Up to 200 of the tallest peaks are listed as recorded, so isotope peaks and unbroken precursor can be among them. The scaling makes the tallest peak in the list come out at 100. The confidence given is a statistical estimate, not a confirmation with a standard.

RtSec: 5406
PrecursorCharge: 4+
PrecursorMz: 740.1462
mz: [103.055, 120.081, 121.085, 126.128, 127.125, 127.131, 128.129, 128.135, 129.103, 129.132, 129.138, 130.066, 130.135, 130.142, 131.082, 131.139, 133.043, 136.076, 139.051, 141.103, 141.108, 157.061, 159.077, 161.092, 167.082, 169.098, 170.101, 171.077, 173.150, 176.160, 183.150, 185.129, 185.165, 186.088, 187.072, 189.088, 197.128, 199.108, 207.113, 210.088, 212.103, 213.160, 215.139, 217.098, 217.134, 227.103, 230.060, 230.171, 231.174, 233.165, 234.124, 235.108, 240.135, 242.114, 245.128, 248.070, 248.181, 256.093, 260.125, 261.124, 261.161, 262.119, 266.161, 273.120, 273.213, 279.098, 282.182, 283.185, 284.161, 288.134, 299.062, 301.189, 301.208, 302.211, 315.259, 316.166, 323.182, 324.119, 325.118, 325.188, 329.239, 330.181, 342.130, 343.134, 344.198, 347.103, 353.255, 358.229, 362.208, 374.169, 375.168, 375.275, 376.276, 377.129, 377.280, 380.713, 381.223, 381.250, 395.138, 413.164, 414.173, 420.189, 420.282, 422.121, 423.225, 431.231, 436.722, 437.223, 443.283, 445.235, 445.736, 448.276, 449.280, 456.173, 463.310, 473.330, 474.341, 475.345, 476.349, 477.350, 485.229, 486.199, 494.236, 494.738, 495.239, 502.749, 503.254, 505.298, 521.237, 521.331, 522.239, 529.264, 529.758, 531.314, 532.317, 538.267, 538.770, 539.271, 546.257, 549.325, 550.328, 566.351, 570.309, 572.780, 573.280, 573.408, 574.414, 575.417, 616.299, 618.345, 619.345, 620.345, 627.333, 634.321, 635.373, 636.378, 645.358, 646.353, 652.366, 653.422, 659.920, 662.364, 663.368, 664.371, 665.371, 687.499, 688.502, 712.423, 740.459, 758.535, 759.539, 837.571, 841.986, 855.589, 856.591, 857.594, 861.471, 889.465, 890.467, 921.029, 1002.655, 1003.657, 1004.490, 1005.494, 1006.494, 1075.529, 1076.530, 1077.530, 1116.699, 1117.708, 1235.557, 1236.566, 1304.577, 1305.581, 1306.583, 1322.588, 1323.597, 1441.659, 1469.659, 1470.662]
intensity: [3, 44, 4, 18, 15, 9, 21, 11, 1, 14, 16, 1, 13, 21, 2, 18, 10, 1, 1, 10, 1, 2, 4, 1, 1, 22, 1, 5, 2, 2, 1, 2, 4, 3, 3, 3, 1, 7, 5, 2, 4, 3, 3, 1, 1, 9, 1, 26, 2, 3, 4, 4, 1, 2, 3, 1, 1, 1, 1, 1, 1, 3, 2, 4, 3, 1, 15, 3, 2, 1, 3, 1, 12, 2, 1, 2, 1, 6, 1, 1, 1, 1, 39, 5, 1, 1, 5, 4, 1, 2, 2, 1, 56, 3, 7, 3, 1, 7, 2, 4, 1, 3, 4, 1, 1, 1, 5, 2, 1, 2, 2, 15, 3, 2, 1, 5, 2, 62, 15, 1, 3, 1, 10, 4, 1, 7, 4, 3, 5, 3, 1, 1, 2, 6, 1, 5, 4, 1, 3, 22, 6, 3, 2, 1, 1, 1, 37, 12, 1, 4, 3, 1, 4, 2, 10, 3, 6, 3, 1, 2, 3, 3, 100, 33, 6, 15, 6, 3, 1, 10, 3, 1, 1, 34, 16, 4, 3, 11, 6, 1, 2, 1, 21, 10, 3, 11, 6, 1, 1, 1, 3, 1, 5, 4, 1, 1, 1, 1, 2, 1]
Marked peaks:
120.081: imm F
121.085: imm F 13C
126.128: reporter ion
127.125: reporter ion
127.131: reporter ion
128.129: reporter ion
128.135: reporter ion
129.132: reporter ion
129.138: reporter ion
130.135: reporter ion
130.142: reporter ion
131.082: internal SA-CO
131.139: reporter ion
133.043: imm C(cam)
141.103: internal PA-CO
159.077: internal SA
161.092: internal TS-CO
169.098: internal PA
170.101: internal PA 13C
171.077: internal TS-H2O
185.129: internal AL
185.165: internal LV-CO
186.088: internal AN
187.072: internal DA
189.088: internal TS
197.128: internal IT-H2O
199.108: internal PE-CO
207.113: internal SF-CO
212.103: internal NP
213.160: internal LV
215.139: internal IT
217.098: internal SF-H2O
217.134: internal FP-CO
227.103: internal PE
230.060: internal C[Carbamidomethyl]S-H2O
230.171: intact tag
231.174: intact tag 13C
233.165: internal FI-CO
234.124: internal NF-CO
235.108: internal SF
242.114: internal TSA-H2O
245.128: internal FP
248.070: internal C[Carbamidomethyl]S
260.125: internal TSA
261.161: internal FI
262.119: internal NF
273.120: internal SAN
273.213: a1
282.182: internal PAL
283.185: internal PAL 13C
301.208: b1
302.211: b1 13C
316.166: internal FPA
324.119: internal PED-H2O
342.130: internal PED
343.134: internal PED 13C
344.198: internal FIT-H2O
347.103: internal DAC[Carbamidomethyl]
362.208: internal FIT
374.169: internal TSAN
376.276: y1
377.129: internal C[Carbamidomethyl]SF-H2O
377.280: y1 13C
381.250: internal PALV
395.138: internal C[Carbamidomethyl]SF
413.164: internal PEDA
420.189: internal SANF
420.282: a2
448.276: b2
449.280: b2 13C
456.173: internal NPED
475.345: y2
476.349: y2 13C
477.350: y2 13C2
521.331: a3
531.314: b3-H2O
532.317: b3-H2O 13C
549.325: b3
550.328: b3 13C
574.414: y3
575.417: y3 13C
635.373: a4
636.378: a4 13C
645.358: b4-H2O
663.368: b4
664.371: b4 13C
665.371: b4 13C2
687.499: y4
688.502: y4 13C
758.535: y5
759.539: y5 13C
855.589: y6
856.591: y6 13C
857.594: y6 13C2
861.471: a6
889.465: b6
890.467: b6 13C
1002.655: y7
1003.657: y7 13C
1004.490: b7
1005.494: b7 13C
1006.494: b7 13C2
1075.529: b8
1076.530: b8 13C
1077.530: b8 13C2
1116.699: y8
1117.708: y8 13C
1235.557: b9
1236.566: b9 13C
1304.577: b10-H2O
1305.581: b10-H2O 13C
1306.583: b10-H2O 13C2
1322.588: b10
1323.597: b10 13C
1441.659: a11
1469.659: b11
1470.662: b11 13C
ID: [TMT6plex]-AFTNPEDAC[Carbamidomethyl]SFITSANFPALVVK[TMT6plex], 0.99
Formula: C129[13C]8H211N29[15N]2O39S
Precursor mass error: +5.0 ppm
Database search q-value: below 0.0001
Protein match: Trifunctional purine biosynthetic protein adenosine-3 (Gart, Q64737)
Residues: 126-148
Order not fixed by the main ion series: P5-E6, I12-A15

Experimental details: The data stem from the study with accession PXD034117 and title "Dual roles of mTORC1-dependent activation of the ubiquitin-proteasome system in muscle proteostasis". This sample is of Mus musculus origin. Experimental condition: material: skeletal muscle. Proteins were cut into peptides with trypsin. Instrument | Q Exactive HF.